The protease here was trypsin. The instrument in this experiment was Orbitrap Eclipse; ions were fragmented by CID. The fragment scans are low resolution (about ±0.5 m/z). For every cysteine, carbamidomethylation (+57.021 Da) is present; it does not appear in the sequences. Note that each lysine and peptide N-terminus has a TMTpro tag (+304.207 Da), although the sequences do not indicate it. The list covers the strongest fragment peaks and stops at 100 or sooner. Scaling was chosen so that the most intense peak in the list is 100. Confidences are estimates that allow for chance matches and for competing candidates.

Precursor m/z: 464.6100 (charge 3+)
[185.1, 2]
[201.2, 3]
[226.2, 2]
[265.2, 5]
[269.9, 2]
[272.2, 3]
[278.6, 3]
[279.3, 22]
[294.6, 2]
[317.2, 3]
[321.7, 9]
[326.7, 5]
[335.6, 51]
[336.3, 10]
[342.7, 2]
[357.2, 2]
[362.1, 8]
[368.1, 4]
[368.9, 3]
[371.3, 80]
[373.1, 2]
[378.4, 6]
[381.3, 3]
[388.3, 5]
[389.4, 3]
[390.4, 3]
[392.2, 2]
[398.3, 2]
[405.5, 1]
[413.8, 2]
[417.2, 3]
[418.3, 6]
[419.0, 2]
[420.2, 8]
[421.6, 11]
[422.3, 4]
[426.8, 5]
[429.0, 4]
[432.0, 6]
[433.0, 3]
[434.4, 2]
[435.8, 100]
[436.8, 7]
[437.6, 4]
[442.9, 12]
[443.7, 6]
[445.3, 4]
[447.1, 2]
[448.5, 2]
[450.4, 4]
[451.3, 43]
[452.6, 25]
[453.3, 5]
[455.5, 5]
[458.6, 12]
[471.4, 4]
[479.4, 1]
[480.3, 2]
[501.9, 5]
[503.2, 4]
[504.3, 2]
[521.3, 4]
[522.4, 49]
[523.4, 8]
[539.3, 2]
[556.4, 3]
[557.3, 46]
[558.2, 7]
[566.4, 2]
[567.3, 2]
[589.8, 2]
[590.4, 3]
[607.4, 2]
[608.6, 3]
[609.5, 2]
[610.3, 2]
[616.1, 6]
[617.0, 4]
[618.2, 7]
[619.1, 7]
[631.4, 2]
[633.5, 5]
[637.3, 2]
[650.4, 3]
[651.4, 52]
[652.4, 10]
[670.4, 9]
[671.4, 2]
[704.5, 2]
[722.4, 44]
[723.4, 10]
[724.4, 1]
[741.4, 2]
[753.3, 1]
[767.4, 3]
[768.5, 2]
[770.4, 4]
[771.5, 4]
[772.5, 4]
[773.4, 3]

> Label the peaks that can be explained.
* 451.3 = y1
* 522.4 = y2
* 651.4 = y3
* 722.4 = y4
* 420.2 = b1
* 557.3 = b2
* 279.3 = b2^2
* 670.4 = b3
* 335.6 = b3^2
* 741.4 = b4
* 371.3 = b4^2
* 435.8 = b5^2
* 362.1 = y4^2 or b4-H2O^2
* 458.6 = precursor-H2O^3
* 523.4 = y2 M+1
* 558.2 = b2 M+1
* 671.4 = b3 M+1

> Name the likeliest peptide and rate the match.
* DHLAEAK [near certain, 99%]

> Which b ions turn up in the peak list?
b1, b2, b3, b4 and b5.